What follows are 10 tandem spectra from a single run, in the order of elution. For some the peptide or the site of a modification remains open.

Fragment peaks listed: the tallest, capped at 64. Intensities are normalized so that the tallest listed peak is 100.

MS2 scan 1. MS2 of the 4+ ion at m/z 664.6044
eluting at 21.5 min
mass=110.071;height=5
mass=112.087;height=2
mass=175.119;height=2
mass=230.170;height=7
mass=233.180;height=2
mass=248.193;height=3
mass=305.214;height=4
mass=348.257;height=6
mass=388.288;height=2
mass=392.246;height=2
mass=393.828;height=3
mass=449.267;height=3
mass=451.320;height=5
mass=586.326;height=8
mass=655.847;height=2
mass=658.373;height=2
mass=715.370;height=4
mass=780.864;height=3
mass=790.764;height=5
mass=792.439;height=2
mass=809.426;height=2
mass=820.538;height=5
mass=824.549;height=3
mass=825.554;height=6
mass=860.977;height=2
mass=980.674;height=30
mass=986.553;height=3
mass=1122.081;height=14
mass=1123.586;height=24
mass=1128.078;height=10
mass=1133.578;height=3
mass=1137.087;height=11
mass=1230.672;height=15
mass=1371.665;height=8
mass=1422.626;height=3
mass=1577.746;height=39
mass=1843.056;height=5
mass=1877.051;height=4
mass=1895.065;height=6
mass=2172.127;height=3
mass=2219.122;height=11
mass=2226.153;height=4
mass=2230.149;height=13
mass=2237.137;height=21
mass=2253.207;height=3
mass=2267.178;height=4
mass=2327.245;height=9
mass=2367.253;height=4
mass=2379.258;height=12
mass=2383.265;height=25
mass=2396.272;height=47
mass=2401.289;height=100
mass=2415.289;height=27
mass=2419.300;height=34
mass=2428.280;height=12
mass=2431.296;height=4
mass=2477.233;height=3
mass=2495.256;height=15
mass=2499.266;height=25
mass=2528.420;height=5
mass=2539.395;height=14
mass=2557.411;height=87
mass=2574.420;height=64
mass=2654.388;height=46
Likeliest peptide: (tmtpro)-SGHESGQNNRHS(ph)PK(tmtpro)K(tmtpro) [0.95]
Modified residues: a TMTpro tag on the N-terminus, phosphorylation on S12, a TMTpro tag on K14 and a TMTpro tag on K15; Theoretical neutral mass: 2654.3860 Da; Bond coverage: 7 of 14; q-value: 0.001; Neutral mass: 2654.388 Da
Peaks accounted for:
b12-H3PO4	1577.75
y3	980.67
b3	586.33
b10	1371.67
y11-H3PO4	1843.06
y1	451.32
imm H	110.07
whole tag	305.21
b4	715.37
b2	449.27
y12-H3PO4 2+	986.55
imm R-NH3	112.09
b1	392.25

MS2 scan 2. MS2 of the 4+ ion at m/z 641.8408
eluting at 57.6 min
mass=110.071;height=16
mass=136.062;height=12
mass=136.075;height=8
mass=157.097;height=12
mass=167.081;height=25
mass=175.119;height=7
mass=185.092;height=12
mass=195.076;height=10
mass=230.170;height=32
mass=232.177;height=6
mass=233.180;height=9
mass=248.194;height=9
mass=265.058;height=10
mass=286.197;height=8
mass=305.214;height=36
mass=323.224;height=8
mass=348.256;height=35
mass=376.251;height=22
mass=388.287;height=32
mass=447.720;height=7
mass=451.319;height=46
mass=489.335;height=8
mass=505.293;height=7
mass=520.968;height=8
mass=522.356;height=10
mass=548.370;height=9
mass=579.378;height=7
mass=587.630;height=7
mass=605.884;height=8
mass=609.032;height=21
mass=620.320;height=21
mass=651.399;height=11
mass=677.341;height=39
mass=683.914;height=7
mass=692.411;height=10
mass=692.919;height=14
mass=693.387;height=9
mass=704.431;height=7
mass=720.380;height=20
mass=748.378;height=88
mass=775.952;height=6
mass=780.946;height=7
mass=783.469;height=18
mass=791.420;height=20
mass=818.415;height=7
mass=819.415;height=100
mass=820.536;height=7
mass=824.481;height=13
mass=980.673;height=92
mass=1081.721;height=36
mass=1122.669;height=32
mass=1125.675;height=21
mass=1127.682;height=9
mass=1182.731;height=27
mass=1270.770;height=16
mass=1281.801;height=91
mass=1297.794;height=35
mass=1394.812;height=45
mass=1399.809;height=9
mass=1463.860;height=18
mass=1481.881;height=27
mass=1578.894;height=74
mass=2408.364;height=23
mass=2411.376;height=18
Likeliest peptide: (tmtpro)-AEDGAAPS(ph)PSSETPK(tmtpro)K(tmtpro) [0.95]
Modified residues: a TMTpro tag on the N-terminus, phosphorylation on S8, a TMTpro tag on K15 and a TMTpro tag on K16; Theoretical neutral mass: 2563.3352 Da; Bond coverage: 13 of 15; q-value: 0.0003; Neutral mass: 2563.334 Da
Peaks accounted for:
b6	819.42
y3	980.67
b5	748.38
y1	451.32
b4	677.34
y4	1081.72
whole tag	305.21
a1	348.26
y6	1297.79
y8	1481.88
internal PS-H2O	167.08
b1	376.25
b3	620.32
a5	720.38
a6	791.42
y8-H2O	1463.86
y7 2+	692.92
y10-H3PO4 2+	824.48
internal PS-CO	157.10
internal PS	185.09
internal PS(ph)	265.06
y5 2+	605.88
b2	505.29
y7-H2O 2+	683.91
y9-H3PO4 2+	775.95

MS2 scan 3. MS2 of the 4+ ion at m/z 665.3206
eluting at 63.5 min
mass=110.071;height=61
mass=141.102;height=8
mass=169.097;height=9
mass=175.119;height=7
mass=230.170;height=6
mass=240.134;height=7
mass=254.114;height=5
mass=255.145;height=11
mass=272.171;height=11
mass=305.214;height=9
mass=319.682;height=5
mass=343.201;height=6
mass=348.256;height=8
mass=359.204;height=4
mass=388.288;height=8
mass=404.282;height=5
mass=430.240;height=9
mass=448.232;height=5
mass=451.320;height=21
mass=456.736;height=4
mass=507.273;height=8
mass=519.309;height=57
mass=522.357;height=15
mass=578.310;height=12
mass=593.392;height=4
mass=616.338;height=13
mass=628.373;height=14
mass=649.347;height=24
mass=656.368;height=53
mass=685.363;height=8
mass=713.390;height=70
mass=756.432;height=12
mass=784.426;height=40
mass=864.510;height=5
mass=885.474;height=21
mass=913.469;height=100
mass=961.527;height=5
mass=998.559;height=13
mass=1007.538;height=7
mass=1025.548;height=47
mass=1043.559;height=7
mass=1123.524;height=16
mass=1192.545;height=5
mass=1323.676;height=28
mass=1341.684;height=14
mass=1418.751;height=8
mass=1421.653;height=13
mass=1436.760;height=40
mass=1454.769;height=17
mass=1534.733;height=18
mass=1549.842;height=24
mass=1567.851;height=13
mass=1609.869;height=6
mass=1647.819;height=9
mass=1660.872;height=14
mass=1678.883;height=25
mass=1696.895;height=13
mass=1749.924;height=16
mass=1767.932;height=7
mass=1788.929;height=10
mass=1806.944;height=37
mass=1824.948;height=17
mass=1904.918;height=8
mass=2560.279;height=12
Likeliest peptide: (tmtpro)-VDHGAEIITQS(ph)PSRS(ph)SVASPR [0.75]; or (tmtpro)-VDHGAEIITQS(ph)PS(ph)RSSVASPR [0.20]
The doubt is over which residue is modified.
Neutral mass: 2657.253 Da
Peaks accounted for for the first candidate:
b6	913.47
b4	713.39
imm H	110.07
b2	519.31
b3	656.37
y10-H3PO4	1025.55
b5	784.43
a6	885.47
y14-H3PO4	1534.73
y10	1123.52
a3	628.37
y13-H3PO4	1421.65
y6	616.34
a5	756.43
y2	272.17
y2-NH3	255.15
y15-H3PO4	1647.82
whole tag	305.21
y4	430.24
y7-H3PO4	685.36
y18-H3PO4	1904.92
y1	175.12
y11-H3PO4	1192.55
b6-H2O 2+	448.23
b1	404.28
b3-H2O 2+	319.68
y3	359.20

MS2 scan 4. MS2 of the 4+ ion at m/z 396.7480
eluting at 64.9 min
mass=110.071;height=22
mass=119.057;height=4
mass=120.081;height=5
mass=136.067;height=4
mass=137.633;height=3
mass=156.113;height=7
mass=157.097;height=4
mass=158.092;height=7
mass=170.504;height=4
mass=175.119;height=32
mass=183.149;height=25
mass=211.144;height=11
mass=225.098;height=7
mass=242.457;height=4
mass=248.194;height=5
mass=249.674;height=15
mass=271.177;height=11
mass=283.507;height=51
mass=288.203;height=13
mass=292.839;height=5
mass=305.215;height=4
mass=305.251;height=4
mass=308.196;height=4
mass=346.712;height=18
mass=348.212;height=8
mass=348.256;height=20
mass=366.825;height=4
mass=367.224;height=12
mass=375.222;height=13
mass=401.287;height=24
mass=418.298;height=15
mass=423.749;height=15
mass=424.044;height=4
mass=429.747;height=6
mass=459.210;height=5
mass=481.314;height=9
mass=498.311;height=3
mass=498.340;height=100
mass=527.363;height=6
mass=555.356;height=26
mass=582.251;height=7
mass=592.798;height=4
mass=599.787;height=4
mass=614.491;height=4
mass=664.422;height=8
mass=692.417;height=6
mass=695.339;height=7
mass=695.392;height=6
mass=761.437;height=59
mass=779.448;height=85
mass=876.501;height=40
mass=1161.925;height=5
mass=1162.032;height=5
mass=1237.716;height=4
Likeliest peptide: (tmtpro)-IHHSPPLPILR [0.99]
Modified residues: a TMTpro tag on the N-terminus; Theoretical neutral mass: 1582.9632 Da; Bond coverage: 9 of 10; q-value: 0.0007; Neutral mass: 1582.963 Da
Peaks accounted for:
y4	498.34
b4	779.45
b4-H2O	761.44
b5	876.50
y1	175.12
b2	555.36
internal PL-CO	183.15
y3	401.29
imm H	110.07
b3 2+	346.71
y4 2+	249.67
b1	418.30
y2	288.20
y2-NH3	271.18
internal PL	211.14
y4-NH3	481.31
a3	664.42
internal HS	225.10
y1-NH3	158.09
b5-H2O 2+	429.75
b3	692.42
a2	527.36
b5 3+	292.84
internal HHSP	459.21
internal PPL	308.20
whole tag	305.22

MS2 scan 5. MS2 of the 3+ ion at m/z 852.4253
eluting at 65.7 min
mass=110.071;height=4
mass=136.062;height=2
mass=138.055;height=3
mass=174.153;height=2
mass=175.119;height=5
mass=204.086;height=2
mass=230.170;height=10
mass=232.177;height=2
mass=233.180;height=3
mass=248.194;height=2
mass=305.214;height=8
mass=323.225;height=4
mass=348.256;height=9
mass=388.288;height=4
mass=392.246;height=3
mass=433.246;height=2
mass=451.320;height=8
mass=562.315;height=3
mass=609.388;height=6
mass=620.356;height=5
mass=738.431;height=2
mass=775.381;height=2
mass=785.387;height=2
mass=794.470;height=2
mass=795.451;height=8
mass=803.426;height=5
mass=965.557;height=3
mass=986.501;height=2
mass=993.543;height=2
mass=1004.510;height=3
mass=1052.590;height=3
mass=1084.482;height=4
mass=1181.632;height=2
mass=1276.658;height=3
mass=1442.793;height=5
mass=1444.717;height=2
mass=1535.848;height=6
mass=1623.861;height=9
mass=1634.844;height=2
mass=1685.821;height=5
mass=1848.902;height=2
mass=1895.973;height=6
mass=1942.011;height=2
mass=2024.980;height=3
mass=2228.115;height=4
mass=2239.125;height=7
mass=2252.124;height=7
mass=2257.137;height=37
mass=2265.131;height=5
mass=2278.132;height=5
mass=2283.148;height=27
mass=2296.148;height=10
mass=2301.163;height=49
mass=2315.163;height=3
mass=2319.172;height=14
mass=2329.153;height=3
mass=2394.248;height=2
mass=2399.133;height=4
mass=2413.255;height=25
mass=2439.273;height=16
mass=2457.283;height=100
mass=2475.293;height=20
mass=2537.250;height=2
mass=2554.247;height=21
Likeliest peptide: (tmtpro)-STS(ph)FRQGPEESGLGEGTK(tmtpro) [0.55]; or (tmtpro)-ST(ph)SFRQGPEESGLGEGTK(tmtpro) [0.30]
The doubt is over which residue is modified.
Neutral mass: 2554.254 Da
Peaks accounted for for the first candidate:
y5	795.45
y1	451.32
whole tag	305.21
y3	609.39
y15	1895.97
b3-H3PO4	562.32
b9-H3PO4	1276.66
b1	392.25
y7	965.56
y8	1052.59
b15-H3PO4	1848.90
b5-H3PO4 2+	433.25
y9	1181.63
b12-H3PO4 2+	775.38
b6-H3PO4	993.54
y4	738.43

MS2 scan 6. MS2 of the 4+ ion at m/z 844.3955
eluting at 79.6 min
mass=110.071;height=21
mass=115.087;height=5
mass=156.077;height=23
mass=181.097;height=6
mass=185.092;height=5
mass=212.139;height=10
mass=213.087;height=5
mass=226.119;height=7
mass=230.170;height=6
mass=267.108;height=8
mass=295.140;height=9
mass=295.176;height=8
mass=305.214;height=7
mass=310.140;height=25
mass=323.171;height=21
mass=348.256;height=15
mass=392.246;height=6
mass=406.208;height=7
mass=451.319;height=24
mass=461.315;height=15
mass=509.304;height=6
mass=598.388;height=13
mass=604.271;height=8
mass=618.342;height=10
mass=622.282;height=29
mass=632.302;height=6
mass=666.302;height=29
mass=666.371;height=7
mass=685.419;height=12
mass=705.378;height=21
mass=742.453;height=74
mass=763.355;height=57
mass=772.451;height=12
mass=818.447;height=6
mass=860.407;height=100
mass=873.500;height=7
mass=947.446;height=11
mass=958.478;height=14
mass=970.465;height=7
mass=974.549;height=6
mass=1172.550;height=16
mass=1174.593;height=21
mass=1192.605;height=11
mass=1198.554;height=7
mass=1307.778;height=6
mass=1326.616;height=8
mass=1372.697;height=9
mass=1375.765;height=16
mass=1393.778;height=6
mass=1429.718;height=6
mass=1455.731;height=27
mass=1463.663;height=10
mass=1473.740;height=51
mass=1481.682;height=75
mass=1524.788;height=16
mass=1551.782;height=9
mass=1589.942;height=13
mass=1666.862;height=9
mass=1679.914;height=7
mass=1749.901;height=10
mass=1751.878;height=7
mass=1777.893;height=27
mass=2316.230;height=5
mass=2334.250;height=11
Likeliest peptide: (tmtpro)-RPTT(ph)PGPTPTT(ph)PPQPPDPSQPPPGPMQH [0.25]; or (tmtpro)-RPTT(ph)PGPT(ph)PTTPPQPPDPSQPPPGPMQH [0.20]; or (tmtpro)-RPTT(ph)PGPTPT(ph)TPPQPPDPSQPPPGPMQH [0.20]; or (tmtpro)-RPT(ph)TPGPTPTT(ph)PPQPPDPSQPPPGPMQH [0.05]
The doubt is over which residue is modified.
Neutral mass: 3373.553 Da
Peaks accounted for for the first candidate:
y8	860.41
y14	1481.68
b4-H3PO4	742.45
y7	763.36
b11-H3PO4	1473.74
y6	666.30
internal PPDPSQ	622.28
internal PPD	310.14
y1	156.08
imm H	110.07
b8-H2O	1174.59
internal PPQ	323.17
y11	1172.55
b1	461.32
b8	1192.61
b14 2+	947.45
y14-H2O	1463.66
b10-H2O	1372.70
y2-NH3	267.11
internal PQ	226.12
whole tag	305.21
internal PPQPPD	632.30
internal PD	213.09
internal PS	185.09

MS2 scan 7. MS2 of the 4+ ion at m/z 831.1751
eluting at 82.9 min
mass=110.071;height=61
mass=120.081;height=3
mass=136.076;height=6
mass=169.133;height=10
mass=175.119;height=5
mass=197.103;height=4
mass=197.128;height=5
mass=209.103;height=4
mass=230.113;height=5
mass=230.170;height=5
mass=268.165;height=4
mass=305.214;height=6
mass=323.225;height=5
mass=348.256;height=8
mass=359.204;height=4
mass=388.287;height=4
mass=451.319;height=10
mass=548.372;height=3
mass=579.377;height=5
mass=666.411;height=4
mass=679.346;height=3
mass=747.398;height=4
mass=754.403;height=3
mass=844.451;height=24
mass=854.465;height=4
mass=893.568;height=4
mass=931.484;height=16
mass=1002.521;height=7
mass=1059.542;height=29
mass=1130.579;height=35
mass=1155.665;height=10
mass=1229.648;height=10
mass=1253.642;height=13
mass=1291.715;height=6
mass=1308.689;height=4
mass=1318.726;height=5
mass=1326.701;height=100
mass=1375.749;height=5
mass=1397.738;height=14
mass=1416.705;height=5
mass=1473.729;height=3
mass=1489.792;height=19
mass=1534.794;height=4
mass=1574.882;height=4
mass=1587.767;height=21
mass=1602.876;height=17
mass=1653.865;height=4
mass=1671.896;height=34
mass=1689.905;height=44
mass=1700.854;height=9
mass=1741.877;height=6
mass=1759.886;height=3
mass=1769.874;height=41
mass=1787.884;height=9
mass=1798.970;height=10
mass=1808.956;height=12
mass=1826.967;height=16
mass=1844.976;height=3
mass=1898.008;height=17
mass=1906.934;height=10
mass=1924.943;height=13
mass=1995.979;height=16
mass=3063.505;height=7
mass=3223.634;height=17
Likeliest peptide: (tmtpro)-SK(tmtpro)S(ph)FDYGNLSHAPVAGASPSTLSPSR [0.50]; or (tmtpro)-S(ph)K(tmtpro)SFDYGNLSHAPVAGASPSTLSPSR [0.45]
The doubt is over which residue is modified.
Neutral mass: 3320.671 Da
Peaks accounted for for the first candidate:
y14	1326.70
imm H	110.07
b10-H3PO4	1689.91
b10-H2O	1769.87
y12	1130.58
y11	1059.54
y8	844.45
b8	1587.77
b8-H3PO4	1489.79
b9-H3PO4	1602.88
b12-H3PO4	1898.01
b12	1995.98
b11-H3PO4	1826.97
y9	931.48
y15	1397.74
b11	1924.94
b5	1253.64
b5-H3PO4	1155.67
b11-H2O	1906.93
internal PV-CO	169.13
y13	1229.65
b9	1700.85
b10	1787.88
y10	1002.52
imm Y	136.08
whole tag	305.21
internal PV	197.13
b7-H3PO4	1375.75
b6-H3PO4	1318.73
b6	1416.71
y1	175.12
y16	1534.79
internal APV	268.17
y7	747.40
y14-H2O	1308.69
b3-H3PO4	893.57
y3	359.20
internal HA	209.10
b7	1473.73
imm F	120.08
a10	1759.89

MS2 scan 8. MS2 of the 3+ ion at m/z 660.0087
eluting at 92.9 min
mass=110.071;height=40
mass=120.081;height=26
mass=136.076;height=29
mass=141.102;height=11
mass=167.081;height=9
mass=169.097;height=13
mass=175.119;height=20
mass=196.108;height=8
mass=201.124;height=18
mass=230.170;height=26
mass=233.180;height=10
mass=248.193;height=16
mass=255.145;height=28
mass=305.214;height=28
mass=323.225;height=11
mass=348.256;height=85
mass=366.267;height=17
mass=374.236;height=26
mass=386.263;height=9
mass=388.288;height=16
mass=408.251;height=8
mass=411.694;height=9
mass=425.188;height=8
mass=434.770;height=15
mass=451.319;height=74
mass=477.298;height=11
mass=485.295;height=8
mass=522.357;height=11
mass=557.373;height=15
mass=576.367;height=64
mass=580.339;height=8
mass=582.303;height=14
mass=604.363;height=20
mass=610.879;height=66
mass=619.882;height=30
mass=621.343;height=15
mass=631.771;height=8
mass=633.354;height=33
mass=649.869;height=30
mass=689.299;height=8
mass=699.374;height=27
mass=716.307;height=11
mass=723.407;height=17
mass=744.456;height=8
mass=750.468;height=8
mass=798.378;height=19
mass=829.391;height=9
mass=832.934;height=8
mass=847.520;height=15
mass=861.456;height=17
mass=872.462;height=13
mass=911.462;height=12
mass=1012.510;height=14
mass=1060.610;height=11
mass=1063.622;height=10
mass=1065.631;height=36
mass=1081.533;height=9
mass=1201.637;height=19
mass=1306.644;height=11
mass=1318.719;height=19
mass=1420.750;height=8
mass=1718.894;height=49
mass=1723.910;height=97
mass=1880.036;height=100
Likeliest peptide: (tmtpro)-RIPQS(ph)TLSEFYPR [0.99]
Modified residues: a TMTpro tag on the N-terminus and phosphorylation on S5; Theoretical neutral mass: 1977.0046 Da; Bond coverage: 5 of 12; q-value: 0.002; Neutral mass: 1977.004 Da
Peaks accounted for:
b9-H3PO4 2+	649.87
imm Y	136.08
whole tag	305.21
y2-NH3	255.15
imm F	120.08
y1	175.12
y6	798.38
b10-H3PO4 2+	723.41
b5-H3PO4 2+	434.77
b2-NH3	557.37
y4	582.30
y8	1012.51
y7	911.46
y11-H3PO4	1306.64
y9-H3PO4	1081.53
b6-H3PO4 2+	485.30

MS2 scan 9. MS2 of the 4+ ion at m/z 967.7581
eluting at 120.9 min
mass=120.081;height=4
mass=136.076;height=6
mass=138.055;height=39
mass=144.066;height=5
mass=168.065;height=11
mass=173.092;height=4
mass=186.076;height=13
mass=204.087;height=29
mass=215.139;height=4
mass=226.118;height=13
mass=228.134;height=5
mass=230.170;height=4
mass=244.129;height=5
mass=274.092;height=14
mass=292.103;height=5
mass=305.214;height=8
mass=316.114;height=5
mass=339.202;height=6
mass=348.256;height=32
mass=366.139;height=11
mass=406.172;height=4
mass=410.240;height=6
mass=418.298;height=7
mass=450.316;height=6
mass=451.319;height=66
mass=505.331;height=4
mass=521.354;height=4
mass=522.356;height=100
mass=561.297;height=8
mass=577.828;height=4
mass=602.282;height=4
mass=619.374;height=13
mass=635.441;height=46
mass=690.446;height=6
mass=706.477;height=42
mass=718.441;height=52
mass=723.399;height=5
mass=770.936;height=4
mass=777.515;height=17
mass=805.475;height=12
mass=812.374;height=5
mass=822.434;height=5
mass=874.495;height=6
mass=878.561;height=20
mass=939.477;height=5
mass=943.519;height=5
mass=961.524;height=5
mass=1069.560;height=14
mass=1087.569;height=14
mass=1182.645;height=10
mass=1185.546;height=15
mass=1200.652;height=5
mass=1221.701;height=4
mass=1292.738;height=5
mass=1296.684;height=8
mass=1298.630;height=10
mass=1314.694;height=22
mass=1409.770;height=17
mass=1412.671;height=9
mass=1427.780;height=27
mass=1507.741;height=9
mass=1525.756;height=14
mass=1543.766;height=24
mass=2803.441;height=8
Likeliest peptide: (tmtpro)-LSNVSS(ph)SGS(ph)INLLESPQLATLAEDVTAALAK(tmtpro) [0.30]; or (tmtpro)-LSNVSSS(ph)GS(ph)INLLESPQLATLAEDVTAALAK(tmtpro) [0.20]; or (tmtpro)-LSNVSS(ph)SGSINLLES(ph)PQLATLAEDVTAALAK(tmtpro) [0.20]; or (tmtpro)-LSNVSSS(ph)GSINLLES(ph)PQLATLAEDVTAALAK(tmtpro) [0.15]
The doubt is over which residue is modified.
Neutral mass: 3867.003 Da
Peaks accounted for for the first candidate:
y2	522.36
y1	451.32
b4	718.44
y3	635.44
y4	706.48
y6	878.56
y5	777.52
b9-H3PO4	1185.55
b12-H3PO4	1525.76
internal PQ	226.12
b3	619.37
b5	805.48
b10-H3PO4	1298.63
b11-H3PO4	1412.67
whole tag	305.21
b1	418.30
b6-H3PO4	874.50
internal PQL	339.20
internal PQLA	410.24
a4	690.45
y10	1292.74
internal IN	228.13
internal AED	316.11
b7-H3PO4	961.52
internal TAA	244.13
y9	1221.70
b2	505.33
internal AT	173.09
internal TL	215.14

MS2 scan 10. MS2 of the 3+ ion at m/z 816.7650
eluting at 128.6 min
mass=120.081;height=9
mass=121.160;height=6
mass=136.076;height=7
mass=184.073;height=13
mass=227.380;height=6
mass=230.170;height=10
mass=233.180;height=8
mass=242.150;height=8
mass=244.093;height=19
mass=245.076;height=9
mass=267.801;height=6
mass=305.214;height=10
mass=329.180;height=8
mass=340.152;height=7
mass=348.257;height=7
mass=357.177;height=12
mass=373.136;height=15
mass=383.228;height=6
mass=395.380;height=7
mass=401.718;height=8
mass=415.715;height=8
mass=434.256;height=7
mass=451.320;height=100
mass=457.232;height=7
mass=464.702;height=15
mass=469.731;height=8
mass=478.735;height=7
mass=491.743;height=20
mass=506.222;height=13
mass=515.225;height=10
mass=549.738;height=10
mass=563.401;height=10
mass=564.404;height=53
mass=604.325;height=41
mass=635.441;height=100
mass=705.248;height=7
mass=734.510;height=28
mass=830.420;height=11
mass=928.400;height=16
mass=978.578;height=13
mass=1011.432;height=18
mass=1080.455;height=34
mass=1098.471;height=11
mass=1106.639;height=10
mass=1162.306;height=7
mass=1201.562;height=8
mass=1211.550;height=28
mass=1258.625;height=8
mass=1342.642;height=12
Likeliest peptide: (tmtpro)-ETS(ph)PETSLIQDEVALK(tmtpro) [0.85]; or (tmtpro)-ET(ph)SPETSLIQDEVALK(tmtpro) [0.15]
The doubt is over which residue is modified.
Modified residues: a TMTpro tag on the N-terminus, phosphorylation on S3 and a TMTpro tag on K16; Theoretical neutral mass: 2447.2693 Da; Bond coverage: 8 of 15; Neutral mass: 2447.273 Da
Peaks accounted for for the first candidate:
y3	635.44
y1	451.32
y2	564.40
b3-H3PO4	604.33
y4	734.51
b8-H2O	1211.55
internal QD	244.09
b6-H2O	1011.43
b5	928.40
internal QDE	373.14
y6	978.58
b9	1342.64
internal IQD	357.18
b7-H2O	1098.47
b5-H3PO4	830.42
y7	1106.64
whole tag	305.21
internal DE	245.08
internal IQ	242.15
b1	434.26

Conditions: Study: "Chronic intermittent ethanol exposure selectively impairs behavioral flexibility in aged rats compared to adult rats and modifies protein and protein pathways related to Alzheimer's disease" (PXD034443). This sample is of Rattus norvegicus origin. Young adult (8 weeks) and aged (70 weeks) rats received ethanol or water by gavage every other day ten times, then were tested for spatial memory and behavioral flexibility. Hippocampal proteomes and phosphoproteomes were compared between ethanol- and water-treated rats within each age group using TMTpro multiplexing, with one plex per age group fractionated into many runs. The sample: material: hippocampus; time: aged (70 weeks old at start); extract: phosphopeptide enrichment; tmt mix: ethanol gavage and water gavage rats; fraction: 5. Digestion was done with trypsin. Analysis was carried out on Q Exactive HF.